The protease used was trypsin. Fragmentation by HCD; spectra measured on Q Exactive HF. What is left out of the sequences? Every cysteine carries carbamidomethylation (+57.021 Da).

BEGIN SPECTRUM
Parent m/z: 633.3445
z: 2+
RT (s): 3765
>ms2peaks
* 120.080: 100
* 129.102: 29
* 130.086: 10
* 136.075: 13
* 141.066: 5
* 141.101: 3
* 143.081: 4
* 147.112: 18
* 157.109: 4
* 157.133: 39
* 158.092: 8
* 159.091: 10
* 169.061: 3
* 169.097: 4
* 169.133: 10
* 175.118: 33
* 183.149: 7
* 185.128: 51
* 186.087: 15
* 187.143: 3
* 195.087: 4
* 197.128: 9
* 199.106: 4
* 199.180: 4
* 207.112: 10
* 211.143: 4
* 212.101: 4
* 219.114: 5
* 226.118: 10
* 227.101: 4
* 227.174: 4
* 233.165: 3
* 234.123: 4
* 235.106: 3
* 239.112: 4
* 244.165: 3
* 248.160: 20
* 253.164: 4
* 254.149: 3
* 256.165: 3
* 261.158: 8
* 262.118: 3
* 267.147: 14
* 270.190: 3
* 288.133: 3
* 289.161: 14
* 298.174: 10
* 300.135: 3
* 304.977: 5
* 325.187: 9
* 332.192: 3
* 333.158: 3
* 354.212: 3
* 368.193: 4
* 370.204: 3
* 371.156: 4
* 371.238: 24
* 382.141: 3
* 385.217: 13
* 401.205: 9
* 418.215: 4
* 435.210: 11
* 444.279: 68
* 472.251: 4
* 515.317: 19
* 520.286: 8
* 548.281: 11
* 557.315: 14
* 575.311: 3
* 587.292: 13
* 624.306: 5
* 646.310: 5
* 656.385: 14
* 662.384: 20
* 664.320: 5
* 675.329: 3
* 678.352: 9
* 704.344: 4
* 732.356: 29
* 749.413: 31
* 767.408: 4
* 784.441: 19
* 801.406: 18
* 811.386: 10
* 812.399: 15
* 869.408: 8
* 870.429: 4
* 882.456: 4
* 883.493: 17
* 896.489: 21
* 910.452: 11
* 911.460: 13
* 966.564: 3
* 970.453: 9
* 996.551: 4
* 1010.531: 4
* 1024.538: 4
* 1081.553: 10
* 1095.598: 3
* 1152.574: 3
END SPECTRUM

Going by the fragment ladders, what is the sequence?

For precursor m/z 633.3445 and charge 2+: neutral mass 1264.674 Da.

In the y series, reading runs from the C-terminus and begins at water plus a proton (19.018):
y1 147.112: +128.094 = K
y2 248.160: +101.048 = T
y4 444.279: +196.119 = maybe P + V; order not shown
y5 515.317: +71.038 = A
y6 662.384: +147.067 = F
y7 749.413: +87.029 = S
y8 896.489: +147.076 = F
y9 1010.531: +114.042 = N
y10 1081.553: +71.022 = A
Beyond the last y ion, up to the whole peptide (MH+): 184.13 = maybe A + L/I; order not shown

b ladder from the N-terminus, baseline proton = 1.007:
b2 185.128: +184.121 = maybe A + L/I; order not shown
b3 256.165: +71.037 = A
b4 370.204: +114.039 = N

Partial sequence: [184.121]ANFSFA[196.119]TK.

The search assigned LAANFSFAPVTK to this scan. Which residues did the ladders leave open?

- LA: calculated 184.121, observed 184.121
- PV: calculated 196.121, observed 196.119
The peptide's calculated mass is 1264.682 Da.

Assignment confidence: high
Ions assigned: Imm-F at 120.080, y1-H2O+ at 129.102, y1-NH3+ at 130.086, y1+ at 147.112, a2+ at 157.133, b2+ at 185.128, y2+ at 248.160, b3+ at 256.165, int(PVT) at 298.174, b4+ at 370.204, y4+ at 444.279, y5+ at 515.317, y6+ at 662.384, y7+ at 749.413, y8+ at 896.489, y9+ at 1010.531, y10+ at 1081.553